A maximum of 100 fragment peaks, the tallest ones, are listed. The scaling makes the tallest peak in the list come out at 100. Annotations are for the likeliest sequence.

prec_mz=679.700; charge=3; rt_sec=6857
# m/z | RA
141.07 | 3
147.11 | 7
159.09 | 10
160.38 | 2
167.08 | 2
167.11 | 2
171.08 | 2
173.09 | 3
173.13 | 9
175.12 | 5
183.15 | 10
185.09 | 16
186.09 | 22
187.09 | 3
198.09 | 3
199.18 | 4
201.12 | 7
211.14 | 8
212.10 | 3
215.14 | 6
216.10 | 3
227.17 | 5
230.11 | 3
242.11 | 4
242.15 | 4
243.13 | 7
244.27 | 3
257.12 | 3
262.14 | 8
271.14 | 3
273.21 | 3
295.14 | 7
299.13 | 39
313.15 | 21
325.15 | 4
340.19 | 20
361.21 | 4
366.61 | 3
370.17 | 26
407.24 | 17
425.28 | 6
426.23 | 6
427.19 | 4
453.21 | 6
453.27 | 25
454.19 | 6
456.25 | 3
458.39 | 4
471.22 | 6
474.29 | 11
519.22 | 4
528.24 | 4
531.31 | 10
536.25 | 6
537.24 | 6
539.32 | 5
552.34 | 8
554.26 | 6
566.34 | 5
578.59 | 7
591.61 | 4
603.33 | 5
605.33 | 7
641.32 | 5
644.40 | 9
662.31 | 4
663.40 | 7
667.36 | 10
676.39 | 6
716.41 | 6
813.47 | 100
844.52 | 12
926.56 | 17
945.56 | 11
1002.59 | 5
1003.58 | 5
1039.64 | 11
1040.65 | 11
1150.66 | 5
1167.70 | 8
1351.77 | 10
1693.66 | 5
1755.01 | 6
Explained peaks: 147.11 y1; 262.14 y2; 361.21 y3; 474.29 y4; 603.33 y5; 716.41 y6; 813.47 y7; 407.24 y7²⁺; 926.56 y8; 1039.64 y9; 1167.70 y10; 1351.77 y12; 676.39 y12²⁺; 185.09 b2; 299.13 b3; 370.17 b4; 471.22 b5; 1150.66 y10-NH3; 167.08 b2-H2O; 453.21 b5-H2O; 454.19 b5-NH3; 554.26 b6-H2O; 271.14 a3; 173.09 int. AT; 183.15 int. LP-CO; 186.09 int. AN; 198.09 int. TN-H2O; 199.18 int. LL-CO; 211.14 int. LP; 212.10 int. NP; 215.14 int. LE-CO; 216.10 int. TN; 227.17 int. LL; 242.15 int. QL; 243.13 int. LE; 257.12 int. ANA; 295.14 int. TNP-H2O; 313.15 int. TNP; 340.19 int. PLE; 426.23 int. PSQL; 427.19 int. NPSQ; 453.27 int. LPLE; 539.32 int. PSQLL; 552.34 int. PLELV; 667.36 int. PLELVD; 1040.65 y9+i
Sequence: (+42.01)-AANATTNPSQLLPLELVDK (99%)
Modified residues: acetylation on the N-terminus; Molecular formula: C89H149N23O31; Share of listed intensity explained: 72%; Backbone bonds with an ion: 15 of 18; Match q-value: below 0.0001; Protein match: U6 snRNA-associated Sm-like protein LSm5 (Lsm5, P62322); Residues: 2-20; Precursor neutral mass: 2036.078 Da; Residues the ladder does not order: A1-A2, T6-N7, P8-S9

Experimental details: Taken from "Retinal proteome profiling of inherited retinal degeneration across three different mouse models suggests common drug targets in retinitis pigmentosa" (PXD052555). Organism(s): Mus musculus. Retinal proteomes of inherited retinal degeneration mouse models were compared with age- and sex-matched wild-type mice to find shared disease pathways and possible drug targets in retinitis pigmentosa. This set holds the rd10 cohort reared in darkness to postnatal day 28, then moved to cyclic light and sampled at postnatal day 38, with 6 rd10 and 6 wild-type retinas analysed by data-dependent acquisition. Frozen retinas ground in liquid nitrogen, lysed in SDC buffer, reduced with TCEP, alkylated with chloroacetamide, digested with Lys-C and trypsin, desalted on C18; label-free DDA LC-MS/MS on Q Exactive, MaxQuant/MaxLFQ quantification. The sample: material: retina; genotype: wild type; health: healthy; time: postnatal day 38; setting: dark rearing to postnatal day 28, then cyclic light rearing for 9 days; sex: female. Cleavage enzyme: trypsin. Peptides were fragmented with HCD and the spectra were recorded on Q Exactive.